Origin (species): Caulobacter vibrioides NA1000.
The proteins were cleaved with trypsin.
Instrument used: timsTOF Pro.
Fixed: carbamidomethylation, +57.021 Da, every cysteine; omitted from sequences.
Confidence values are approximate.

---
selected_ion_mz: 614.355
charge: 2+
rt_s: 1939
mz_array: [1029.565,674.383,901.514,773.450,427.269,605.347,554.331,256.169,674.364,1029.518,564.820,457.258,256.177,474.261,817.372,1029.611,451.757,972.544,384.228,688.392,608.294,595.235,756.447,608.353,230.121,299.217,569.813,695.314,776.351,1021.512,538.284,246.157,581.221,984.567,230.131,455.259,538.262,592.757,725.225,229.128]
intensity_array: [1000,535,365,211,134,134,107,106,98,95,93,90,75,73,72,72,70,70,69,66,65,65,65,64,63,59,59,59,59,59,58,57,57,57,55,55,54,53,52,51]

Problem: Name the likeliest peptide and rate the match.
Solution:
  VVGAGAVTVLDAR (99%)

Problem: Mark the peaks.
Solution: y2+ at 246.157; y4+ at 474.261; y6+ at 674.383; y7+ at 773.450; y9+ at 901.514; y10+ at 972.544; y11+ at 1029.565; y12++ at 564.820; b3+ at 256.169; b5+ at 384.228; b6+ at 455.259; b7+ at 554.331; y2-NH3+ at 229.128; a6+ at 427.269; precursor-H2O++ at 605.347

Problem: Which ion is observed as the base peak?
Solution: m/z 1029.565: y11+, the last 11 residues (GAGAVTVLDAR), charge 1+.

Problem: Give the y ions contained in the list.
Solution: y2, y4, y6, y7, y9, y10, y11 and y12.